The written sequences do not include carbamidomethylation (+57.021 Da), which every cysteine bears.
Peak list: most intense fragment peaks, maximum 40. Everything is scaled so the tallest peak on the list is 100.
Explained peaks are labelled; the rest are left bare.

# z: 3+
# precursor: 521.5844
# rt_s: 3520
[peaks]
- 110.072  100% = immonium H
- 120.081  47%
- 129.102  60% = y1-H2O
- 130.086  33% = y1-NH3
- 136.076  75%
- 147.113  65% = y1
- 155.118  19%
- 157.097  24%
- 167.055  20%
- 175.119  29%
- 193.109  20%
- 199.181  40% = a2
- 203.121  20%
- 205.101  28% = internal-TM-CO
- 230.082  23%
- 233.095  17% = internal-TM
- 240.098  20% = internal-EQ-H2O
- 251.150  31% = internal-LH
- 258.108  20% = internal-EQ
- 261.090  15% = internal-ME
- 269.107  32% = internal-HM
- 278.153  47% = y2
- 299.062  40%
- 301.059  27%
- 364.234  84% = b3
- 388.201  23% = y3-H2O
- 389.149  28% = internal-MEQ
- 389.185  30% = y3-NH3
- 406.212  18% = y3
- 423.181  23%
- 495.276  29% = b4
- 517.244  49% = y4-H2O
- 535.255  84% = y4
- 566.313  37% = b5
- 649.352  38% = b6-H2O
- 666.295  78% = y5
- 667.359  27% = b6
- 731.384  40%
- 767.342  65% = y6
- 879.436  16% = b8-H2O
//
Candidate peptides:
#1 LLHMATETMEQMK (firm)
Mods: none
Formula: C65H111N17O21S3
Matched intensity: 73%
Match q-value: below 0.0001
Species: Dicentrarchus labrax
Measured neutral mass: 1561.731 Da
Order not shown by the fragments: L1-H3

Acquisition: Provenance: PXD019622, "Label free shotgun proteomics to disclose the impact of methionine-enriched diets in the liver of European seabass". Origin (species): Dicentrarchus labrax. Experimental condition: material: liver; time: 85 days of feeding. The digestion used trypsin. Source instrument: Q Exactive.